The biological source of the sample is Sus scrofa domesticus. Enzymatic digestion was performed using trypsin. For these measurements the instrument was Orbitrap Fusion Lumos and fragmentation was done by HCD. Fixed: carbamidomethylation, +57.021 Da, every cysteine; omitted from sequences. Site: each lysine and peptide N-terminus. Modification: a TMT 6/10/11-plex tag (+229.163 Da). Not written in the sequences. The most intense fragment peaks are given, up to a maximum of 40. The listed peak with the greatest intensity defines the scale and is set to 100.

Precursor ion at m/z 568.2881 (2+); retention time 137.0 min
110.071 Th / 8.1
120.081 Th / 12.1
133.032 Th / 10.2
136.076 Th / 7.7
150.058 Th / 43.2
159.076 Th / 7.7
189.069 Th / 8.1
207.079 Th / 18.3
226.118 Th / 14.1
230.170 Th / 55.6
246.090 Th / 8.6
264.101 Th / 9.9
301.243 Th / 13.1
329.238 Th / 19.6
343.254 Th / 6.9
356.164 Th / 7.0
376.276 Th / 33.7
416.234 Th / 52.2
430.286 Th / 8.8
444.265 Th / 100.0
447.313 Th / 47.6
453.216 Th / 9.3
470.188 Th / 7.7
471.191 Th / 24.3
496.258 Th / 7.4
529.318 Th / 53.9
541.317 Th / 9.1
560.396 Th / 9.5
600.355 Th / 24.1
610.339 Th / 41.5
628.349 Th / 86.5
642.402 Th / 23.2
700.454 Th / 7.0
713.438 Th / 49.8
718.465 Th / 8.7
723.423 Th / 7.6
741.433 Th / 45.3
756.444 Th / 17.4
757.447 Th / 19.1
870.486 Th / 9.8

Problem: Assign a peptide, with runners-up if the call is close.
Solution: VDPSIMGGM [99%]

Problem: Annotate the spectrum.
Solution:
150.058	y1
189.069	y2-18
207.079	y2
230.170	intact tag
246.090	y3-18
264.101	y3
301.243	a1
329.238	b1
444.265	b2
541.317	b3
600.355	a4
610.339	b4-18
628.349	b4
713.438	a5
723.423	b5-18
741.433	b5

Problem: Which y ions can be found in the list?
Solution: y1, y2 and y3.

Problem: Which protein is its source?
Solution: ATP synthase peripheral stalk subunit OSCP, mitochondrial (ATP5PO, Q2EN81), residues 177 to 185 (other genes whose proteins hold it: 2).

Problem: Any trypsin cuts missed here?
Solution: No site was missed.